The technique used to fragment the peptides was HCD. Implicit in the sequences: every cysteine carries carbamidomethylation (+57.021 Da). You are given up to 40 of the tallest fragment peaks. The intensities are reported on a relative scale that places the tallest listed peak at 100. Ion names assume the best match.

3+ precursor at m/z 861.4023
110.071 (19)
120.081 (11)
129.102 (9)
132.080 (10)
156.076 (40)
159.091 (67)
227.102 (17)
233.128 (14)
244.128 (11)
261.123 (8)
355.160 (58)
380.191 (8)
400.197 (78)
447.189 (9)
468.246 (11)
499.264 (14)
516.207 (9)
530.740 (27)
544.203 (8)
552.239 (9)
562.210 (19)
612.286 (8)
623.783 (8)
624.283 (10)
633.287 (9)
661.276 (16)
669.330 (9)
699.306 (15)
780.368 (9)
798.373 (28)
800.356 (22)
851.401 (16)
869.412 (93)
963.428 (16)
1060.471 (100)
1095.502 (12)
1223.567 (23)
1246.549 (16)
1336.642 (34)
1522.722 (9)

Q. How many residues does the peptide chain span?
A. Peptide length = 22 residues.

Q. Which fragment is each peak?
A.
y1 156.076
y3 400.197
y4 499.264
y7 800.356
y8 963.428
y9 1060.471
y9^2+ 530.740
y10 1246.549
y10^2+ 623.783
b3 380.191
b5 552.239
b6 699.306
b7 798.373
b8 869.412
b10 1095.502
b11 1223.567
b11^2+ 612.286
b12 1336.642
b13 1522.722
b7-18 780.368
b8-18 851.401
internal PE 227.102
internal PY-28 233.128
internal PY 261.123
internal PEQ 355.160
internal PYGE 447.189
internal PEQL 468.246
internal PYGED 562.210
internal PYGEDV 661.276
imm. H 110.071
imm. F 120.081
imm. W 159.091
y10^2+ M+1 624.283

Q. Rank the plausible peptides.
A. ELHGDFVAPEQLWPYGEDVPFH (prob. 0.99)

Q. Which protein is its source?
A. Protein O-mannose kinase (POMK, Q9H5K3), residues 248 to 269.

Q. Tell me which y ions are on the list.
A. y1, y3, y4, y7, y8, y9 and y10.